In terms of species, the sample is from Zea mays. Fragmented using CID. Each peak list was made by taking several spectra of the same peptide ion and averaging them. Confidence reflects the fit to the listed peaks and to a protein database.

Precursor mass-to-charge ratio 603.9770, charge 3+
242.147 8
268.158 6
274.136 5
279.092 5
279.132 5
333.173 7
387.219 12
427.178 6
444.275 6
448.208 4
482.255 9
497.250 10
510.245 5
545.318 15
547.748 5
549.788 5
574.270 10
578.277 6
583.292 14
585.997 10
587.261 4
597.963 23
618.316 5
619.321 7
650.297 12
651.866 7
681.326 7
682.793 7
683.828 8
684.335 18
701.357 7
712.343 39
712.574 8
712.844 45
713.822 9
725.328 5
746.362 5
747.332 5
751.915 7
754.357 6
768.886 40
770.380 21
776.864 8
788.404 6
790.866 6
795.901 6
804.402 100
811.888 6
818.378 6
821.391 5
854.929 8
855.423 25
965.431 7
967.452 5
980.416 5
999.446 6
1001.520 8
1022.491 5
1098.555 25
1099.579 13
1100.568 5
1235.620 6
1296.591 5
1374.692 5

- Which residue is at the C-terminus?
  K (lysine).

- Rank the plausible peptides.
  TTAIGMHPNVNETPLSK
Posterior probability: 99%

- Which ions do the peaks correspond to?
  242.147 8 internal AIG
268.158 6 ?
274.136 5 b3
279.092 5 ?
279.132 5 ?
333.173 7 ?
387.219 12 b4
427.178 6 ?
444.275 6 y4
448.208 4 ?
482.255 9 ?
497.250 10 ?
510.245 5 ?
545.318 15 y5
547.748 5 ?
549.788 5 y10^2
574.270 10 ?
578.277 6 ?
583.292 14 ?
585.997 10 ?
587.261 4 ?
597.963 23 precursor-H2O^3
618.316 5 y11^2
619.321 7 ?
650.297 12 ?
651.866 7 ?
681.326 7 ?
682.793 7 ?
683.828 8 b13^2
684.335 18 a7
701.357 7 ?
712.343 39 b7
712.574 8 ?
712.844 45 ?
713.822 9 ?
725.328 5 ?
746.362 5 ?
747.332 5 ?
751.915 7 ?
754.357 6 ?
768.886 40 y14^2
770.380 21 y7-H2O
776.864 8 ?
788.404 6 y7
790.866 6 ?
795.901 6 y15-NH3^2
804.402 100 y15^2
811.888 6 ?
818.378 6 ?
821.391 5 ?
854.929 8 y16^2
855.423 25 ?
965.431 7 ?
967.452 5 ?
980.416 5 ?
999.446 6 ?
1001.520 8 y9
1022.491 5 b10
1098.555 25 y10
1099.579 13 ?
1100.568 5 ?
1235.620 6 y11
1296.591 5 ?
1374.692 5 ?

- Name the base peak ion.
  m/z 804.402: y15^2, the last 15 residues (AIGMHPNVNETPLSK), charge 2+.

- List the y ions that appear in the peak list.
  y4, y5, y7, y9, y10, y11, y14, y15 and y16.

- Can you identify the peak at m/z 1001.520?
  m/z 1001.520 is assigned as y9, that is, the last 9 residues (NVNETPLSK), charge 1+.

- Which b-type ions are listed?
  b3, b4, b7, b10 and b13.